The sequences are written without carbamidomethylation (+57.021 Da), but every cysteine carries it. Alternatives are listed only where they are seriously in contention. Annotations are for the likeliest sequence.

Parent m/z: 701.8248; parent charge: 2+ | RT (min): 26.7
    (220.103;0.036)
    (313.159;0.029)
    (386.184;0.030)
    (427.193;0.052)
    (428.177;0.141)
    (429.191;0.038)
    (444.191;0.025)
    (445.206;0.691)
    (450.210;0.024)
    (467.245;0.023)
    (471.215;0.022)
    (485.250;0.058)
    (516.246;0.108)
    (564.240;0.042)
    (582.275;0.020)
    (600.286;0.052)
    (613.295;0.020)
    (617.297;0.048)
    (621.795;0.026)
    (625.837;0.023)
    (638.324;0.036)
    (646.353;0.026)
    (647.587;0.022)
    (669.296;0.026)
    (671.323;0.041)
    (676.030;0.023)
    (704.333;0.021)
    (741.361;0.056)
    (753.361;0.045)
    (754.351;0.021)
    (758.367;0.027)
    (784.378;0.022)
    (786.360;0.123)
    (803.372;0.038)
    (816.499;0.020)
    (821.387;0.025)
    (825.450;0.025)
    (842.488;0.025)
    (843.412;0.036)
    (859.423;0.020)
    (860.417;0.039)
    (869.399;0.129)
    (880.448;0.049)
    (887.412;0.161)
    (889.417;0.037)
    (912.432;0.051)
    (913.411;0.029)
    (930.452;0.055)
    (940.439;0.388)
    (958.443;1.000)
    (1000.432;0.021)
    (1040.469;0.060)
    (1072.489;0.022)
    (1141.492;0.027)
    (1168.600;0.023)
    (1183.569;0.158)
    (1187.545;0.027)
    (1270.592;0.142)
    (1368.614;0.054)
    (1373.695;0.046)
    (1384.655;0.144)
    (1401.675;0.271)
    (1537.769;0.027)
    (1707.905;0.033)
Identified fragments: 386.18: b3 | 427.19: y4-H2O | 428.18: y4-NH3 | 445.21: y4 | 467.25: b4-H2O | 485.25: b4 | 516.25: y5 | 582.28: b5-H2O | 600.29: b5 | 617.30: y6 | 758.37: a6 | 786.36: b6 | 803.37: y7 | 869.40: b7-H2O | 887.41: b7 | 930.45: a8 | 940.44: b8-H2O | 958.44: b8 | 1000.43: y9-NH3 | 1183.57: b10 | 1270.59: b11
Candidates, best first:
#1 HFTVDWTAPQSN | 99%
Modified residues: none
Molecular formula: C63H87N17O20
Monoisotopic mass: 1401.6313 Da
Precursor error: +2.6 ppm
Share of listed intensity explained: 67%
Measured neutral mass: 1401.635 Da
Cleavage: one end was not made by the enzyme
Order not shown by the fragments: H1-T3, P9-Q10

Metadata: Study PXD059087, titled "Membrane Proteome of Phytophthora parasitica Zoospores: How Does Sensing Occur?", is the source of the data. The origin of the sample is Phytophthora nicotianae. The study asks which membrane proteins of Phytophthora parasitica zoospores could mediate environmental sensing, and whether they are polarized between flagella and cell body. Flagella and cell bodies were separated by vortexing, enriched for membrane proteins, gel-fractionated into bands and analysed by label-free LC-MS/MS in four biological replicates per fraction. Sample details: material: zoospore flagella membrane fraction; time: zoospore stage; medium: V8 liquid medium, then 2% water agar for 7 days, zoospores released in water; extract: membrane-enriched (Mem-PER), SDS-PAGE gel band in-gel tryptic digest. The digesting enzyme was trypsin. Spectra from timsTOF Pro.